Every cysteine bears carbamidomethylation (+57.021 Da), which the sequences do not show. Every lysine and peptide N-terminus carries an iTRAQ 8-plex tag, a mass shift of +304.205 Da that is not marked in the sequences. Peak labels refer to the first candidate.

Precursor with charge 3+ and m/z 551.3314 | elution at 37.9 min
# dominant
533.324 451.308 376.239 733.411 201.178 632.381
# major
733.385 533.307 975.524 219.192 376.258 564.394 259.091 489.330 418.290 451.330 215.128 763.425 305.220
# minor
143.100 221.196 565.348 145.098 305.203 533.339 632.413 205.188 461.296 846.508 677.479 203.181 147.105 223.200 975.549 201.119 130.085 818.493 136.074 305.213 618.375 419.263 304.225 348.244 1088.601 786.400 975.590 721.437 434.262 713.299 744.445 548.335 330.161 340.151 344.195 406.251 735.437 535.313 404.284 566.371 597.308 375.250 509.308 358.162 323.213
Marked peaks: 451.31 is y(1); 733.41 is b(4); 975.52 is b(6); 376.26 is b(1); 564.39 is y(2); 489.33 is b(2); 846.51 is b(5); 677.48 is y(3); 818.49 is a(5); 305.21 is cleaved tag; 618.38 is b(3); 348.24 is a(1); 1088.60 is b(7); 340.15 is internal IED-18; 509.31 is y(6)-17^2+; 358.16 is internal IED
Rank 1: AIEDLELLK
Est. probability: 99%
Modifications: only the fixed ones; Theoretical neutral mass: 1651.0017 Da; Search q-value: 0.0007; Neutral mass: 1650.972 Da; Order taken from the database: none

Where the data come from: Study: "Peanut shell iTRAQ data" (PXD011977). The sample originates from Arachis hypogaea. Protease for the digest: trypsin. The mass spectrometer was TripleTOF 5600.